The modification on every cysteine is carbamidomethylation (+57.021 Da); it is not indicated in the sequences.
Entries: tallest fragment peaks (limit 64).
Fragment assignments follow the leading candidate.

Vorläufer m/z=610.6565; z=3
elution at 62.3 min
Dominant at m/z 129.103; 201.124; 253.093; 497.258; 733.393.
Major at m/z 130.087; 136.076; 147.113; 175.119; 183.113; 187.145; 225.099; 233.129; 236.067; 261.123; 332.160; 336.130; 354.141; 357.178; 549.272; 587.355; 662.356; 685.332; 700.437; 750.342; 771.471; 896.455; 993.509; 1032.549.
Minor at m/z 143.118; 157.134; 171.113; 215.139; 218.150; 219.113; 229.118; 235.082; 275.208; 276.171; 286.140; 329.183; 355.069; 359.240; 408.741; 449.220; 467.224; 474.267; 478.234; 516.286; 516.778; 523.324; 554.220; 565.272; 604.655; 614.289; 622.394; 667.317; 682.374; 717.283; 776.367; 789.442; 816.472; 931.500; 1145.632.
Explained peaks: 147.113: y(1) | 275.208: y(2) | 523.324: y(4) | 622.394: y(5) | 816.472: y(7) | 408.741: y(7)²⁺ | 931.500: y(8) | 1032.549: y(9) | 516.778: y(9)²⁺ | 1145.632: y(10) | 682.374: y(12)²⁺ | 789.442: y(14)²⁺ | 253.093: b(2) | 354.141: b(3) | 467.224: b(4) | 614.289: b(5) | 685.332: b(6) | 129.103: y(1)-H2O | 130.087: y(1)-NH3 | 235.082: b(2)-H2O | 336.130: b(3)-H2O | 667.317: b(6)-H2O | 225.099: a(2) | 604.655: parent-H2O³⁺
Putative peptide: DHTLFALTDGHVTFKK
Confidence: firm, 99%
PTMs: none
Theoretical neutral mass: 1828.9472 Da
Precursor mass error: +0.3 ppm
Matched intensity: 36%
Backbone bonds with an ion: 12 of 15
Species: Paracoccus denitrificans
Observed mass: 1828.948 Da
Order taken from the database: D1-H2, G10-H11, T13-F14
Another precursor seems to contribute: EHSAEYQSQALIDLAR/3 at m/z 610.97, with 175.119: y(1) | 359.240: y(3) | 474.267: y(4) | 554.220: b(5) | 587.355: y(5) | 700.437: y(6) | 717.283: b(6) | 771.471: y(7)

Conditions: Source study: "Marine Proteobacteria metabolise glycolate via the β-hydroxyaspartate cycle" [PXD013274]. In terms of species, the sample is from Paracoccus denitrificans PD1222. Digested with trypsin. The experiment used Q Exactive as its mass spectrometer.